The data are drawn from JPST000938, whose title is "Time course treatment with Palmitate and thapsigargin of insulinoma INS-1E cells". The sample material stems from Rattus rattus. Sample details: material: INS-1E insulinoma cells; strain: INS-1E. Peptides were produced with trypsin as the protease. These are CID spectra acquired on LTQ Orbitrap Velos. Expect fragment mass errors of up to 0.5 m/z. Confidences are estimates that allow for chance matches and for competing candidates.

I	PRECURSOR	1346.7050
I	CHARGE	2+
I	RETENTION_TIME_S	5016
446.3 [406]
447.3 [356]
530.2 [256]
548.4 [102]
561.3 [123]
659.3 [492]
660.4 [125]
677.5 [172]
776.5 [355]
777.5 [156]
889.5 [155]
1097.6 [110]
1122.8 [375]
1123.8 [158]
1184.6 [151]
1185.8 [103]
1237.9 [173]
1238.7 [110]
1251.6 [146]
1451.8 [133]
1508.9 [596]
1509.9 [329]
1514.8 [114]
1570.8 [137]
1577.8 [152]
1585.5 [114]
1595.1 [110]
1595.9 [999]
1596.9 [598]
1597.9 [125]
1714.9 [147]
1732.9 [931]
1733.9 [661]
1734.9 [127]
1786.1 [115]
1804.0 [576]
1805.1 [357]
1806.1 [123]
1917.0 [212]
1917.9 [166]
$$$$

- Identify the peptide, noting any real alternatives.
  (ac)-ASFVTEVLAHSGSLEK(itraq8)EDLGTR, probability 99%

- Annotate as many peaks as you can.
  446.3 (y4) | 530.2 (b5-H2O) | 548.4 (b5) | 561.3 (y5) | 659.3 (b6-H2O) | 660.4 (b6-H2O iso1) | 677.5 (b6) | 776.5 (b7) | 777.5 (b7 iso1) | 889.5 (b8) | 1097.6 (b10) | 1122.8 (y7) | 1184.6 (b11) | 1185.8 (b11 iso1) | 1237.9 (y20-H2O^2+) | 1451.8 (y10) | 1508.9 (y11) | 1509.9 (y11 iso1) | 1570.8 (b15) | 1577.8 (y12-H2O) | 1595.9 (y12) | 1596.9 (y12 iso1) | 1732.9 (y13) | 1733.9 (y13 iso1) | 1786.1 (y14-H2O) | 1804.0 (y14) | 1805.1 (y14 iso1) | 1917.0 (y15) | 1917.9 (y15 iso1)

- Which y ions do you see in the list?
  y4, y5, y7, y10, y11, y12, y13, y14 and y15.

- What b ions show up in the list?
  b5, b6, b7, b8, b10, b11 and b15.

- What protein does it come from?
  Centromere/kinetochore protein zw10 homolog (Zw10, Q4V8C2, Rattus norvegicus), residues 2 to 23.